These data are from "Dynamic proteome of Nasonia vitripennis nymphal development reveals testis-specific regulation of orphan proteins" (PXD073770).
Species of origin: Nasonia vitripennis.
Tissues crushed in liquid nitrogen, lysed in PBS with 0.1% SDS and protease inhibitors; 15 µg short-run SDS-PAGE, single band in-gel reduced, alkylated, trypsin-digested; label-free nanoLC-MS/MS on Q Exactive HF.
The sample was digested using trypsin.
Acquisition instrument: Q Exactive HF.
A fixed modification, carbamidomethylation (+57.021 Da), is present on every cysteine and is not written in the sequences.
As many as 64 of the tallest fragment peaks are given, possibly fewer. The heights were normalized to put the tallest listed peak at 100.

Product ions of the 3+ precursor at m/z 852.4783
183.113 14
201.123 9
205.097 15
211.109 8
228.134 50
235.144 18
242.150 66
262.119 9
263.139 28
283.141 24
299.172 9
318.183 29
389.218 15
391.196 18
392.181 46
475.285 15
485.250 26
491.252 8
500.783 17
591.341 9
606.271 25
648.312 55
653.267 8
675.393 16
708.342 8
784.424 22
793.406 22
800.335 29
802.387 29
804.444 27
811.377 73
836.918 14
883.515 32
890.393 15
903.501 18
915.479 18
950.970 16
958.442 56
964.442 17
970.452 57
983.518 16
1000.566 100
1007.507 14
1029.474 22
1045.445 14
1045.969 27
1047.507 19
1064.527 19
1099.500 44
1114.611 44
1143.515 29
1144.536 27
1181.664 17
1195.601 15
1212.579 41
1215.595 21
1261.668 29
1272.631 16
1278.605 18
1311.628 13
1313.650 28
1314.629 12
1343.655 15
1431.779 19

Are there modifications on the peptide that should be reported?
No, none.

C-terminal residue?
Lysine, symbol K.

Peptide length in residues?
23 residues in total.

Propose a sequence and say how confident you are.
IQFPNALVLQGLFNPVETVQTVK
Estimated confidence: firm

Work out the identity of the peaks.
b2 (242.15), internal PNA (283.14), internal NAL (299.17), internal GLF (318.18), b3 (389.22), y4 (475.29), y9^2+ (500.78), y6 (675.39), b7 (784.42), y7 (804.44), b8 (883.52), y8 (903.50), y9 (1000.57), y10 (1114.61), b11 (1181.66), y11 (1261.67), y13 (1431.78)
Apparently also in the isolation window: VYEVLEGIFTDMMR/2 at m/z 851.91, with b2 (263.14), b3 (392.18), b4 (491.25), y6 (800.34), y8 (970.45), y10 (1212.58)